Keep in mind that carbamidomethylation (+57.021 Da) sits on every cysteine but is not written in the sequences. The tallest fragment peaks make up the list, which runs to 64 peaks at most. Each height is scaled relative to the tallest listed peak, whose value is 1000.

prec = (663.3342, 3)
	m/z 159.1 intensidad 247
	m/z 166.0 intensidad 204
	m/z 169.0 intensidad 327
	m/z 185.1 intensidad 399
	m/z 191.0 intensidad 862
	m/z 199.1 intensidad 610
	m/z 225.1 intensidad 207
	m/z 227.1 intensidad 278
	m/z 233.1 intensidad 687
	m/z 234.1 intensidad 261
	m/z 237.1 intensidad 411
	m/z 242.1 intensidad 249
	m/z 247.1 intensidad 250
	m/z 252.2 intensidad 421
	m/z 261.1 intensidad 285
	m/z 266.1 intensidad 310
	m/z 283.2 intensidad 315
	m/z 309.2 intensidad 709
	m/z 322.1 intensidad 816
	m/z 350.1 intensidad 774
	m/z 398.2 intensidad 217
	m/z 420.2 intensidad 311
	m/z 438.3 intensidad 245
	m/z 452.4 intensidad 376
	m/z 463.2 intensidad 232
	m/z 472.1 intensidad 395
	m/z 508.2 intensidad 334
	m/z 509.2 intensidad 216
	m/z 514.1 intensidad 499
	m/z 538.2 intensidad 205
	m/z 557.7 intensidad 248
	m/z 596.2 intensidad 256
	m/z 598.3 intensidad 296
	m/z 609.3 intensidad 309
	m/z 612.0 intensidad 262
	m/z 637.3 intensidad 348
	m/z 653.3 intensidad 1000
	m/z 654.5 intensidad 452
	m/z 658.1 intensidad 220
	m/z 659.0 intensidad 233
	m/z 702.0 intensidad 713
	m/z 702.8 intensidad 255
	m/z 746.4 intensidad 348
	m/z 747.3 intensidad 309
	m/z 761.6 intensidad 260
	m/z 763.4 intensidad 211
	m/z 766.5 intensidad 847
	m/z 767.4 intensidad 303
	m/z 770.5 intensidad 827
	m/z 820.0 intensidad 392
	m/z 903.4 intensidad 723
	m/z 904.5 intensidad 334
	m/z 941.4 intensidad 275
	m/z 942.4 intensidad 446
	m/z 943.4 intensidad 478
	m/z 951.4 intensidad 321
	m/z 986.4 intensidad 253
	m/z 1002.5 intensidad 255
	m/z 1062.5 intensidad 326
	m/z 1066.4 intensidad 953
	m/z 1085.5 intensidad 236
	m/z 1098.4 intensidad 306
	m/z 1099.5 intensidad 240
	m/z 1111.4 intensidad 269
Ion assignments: 252.2 (y2 +PK(+8.01)); 309.2 (y3 +G); 438.3 (y4 +E); 596.2 (y6 +SA); 653.3 (y7 +G); 766.5 (y8 +L); 903.4 (y9 +H); 452.4 (y9(2+)); 1002.5 (y10 +V); 658.1 (y13(2+) +GQQ); 702.0 (y14(2+) +S); 770.5 (y15(2+) +H); 514.1 (y15(3+)); 820.0 (y16(2+) +V); 609.3 (y17(3+) +W); 350.1 (b2 +YW); 225.1 (b3(2+) +V); 986.4 (b8); 1085.5 (b9 +V); 761.6 (y15-H2O(2+)); 322.1 (a2); 420.2 (y12(3+) or y4-H2O); 612.0 (b10(2+) or b17(3+)); 159.1 (immonium W); 654.5 (y7+i); 767.4 (y8+i); 904.5 (y9+i)
Hits:
- YWVHSGQQVHLGSAEGPK(+8.01) (confidence 99%)
Calculated monoisotopic mass: 1986.9792 Da | Intensity explained: 49% | Source protein: Biotin--protein ligase (HLCS, P50747) | Residues: 666-683 | Residues whose order the peaks leave open: G6-Q8, S13-A14, P17-K18

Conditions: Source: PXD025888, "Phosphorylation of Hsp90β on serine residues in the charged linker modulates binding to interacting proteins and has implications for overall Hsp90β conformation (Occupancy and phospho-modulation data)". Taxonomy: Homo sapiens. Instrument of acquisition: Orbitrap Fusion. MS2 resolution: low (0.5 m/z tolerance).